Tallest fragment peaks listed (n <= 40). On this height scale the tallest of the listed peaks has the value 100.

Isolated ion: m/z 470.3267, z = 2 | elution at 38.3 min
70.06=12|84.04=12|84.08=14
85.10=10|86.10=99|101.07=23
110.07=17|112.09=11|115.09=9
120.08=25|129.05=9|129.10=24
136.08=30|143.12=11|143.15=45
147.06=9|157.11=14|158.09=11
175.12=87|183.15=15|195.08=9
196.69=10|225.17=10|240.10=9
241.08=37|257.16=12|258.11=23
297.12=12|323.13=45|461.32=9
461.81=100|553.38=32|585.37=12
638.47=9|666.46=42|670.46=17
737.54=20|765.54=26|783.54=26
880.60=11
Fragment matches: 86.10 is imm. L/I, 112.09 is imm. R-NH3, 157.11 is y1-H2O, 158.09 is y1-NH3, 175.12 is y1, 257.16 is y2-NH3, 461.32 is parent-H2O(2+), 461.81 is parent-NH3(2+), 553.38 is b5, 638.47 is a6, 666.46 is b6, 670.46 is y6, 737.54 is a7, 765.54 is b7, 783.54 is y7
Match: RLALVLVR
Reliability: 0.99
Modified residues: none; Elemental formula: C43H82N14O9; Precursor mass error: -0.1 ppm; Explained intensity: 54%; Bonds covered: 5 of 7; Protein's organism: Sordaria macrospora; Observed mass: 938.639 Da; Stretches of unproven order: A3-V5

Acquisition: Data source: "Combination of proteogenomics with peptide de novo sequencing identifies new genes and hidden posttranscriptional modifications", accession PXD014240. Biological source: Sordaria macrospora. Sample details: strain: R19027 (wild type); genotype: wild type; genome: PRJNA391581; material: mycelium; time: 7 days; medium: BMM liquid medium; method: trypsin digestion, pH 8. The peptides come from proteins digested with trypsin.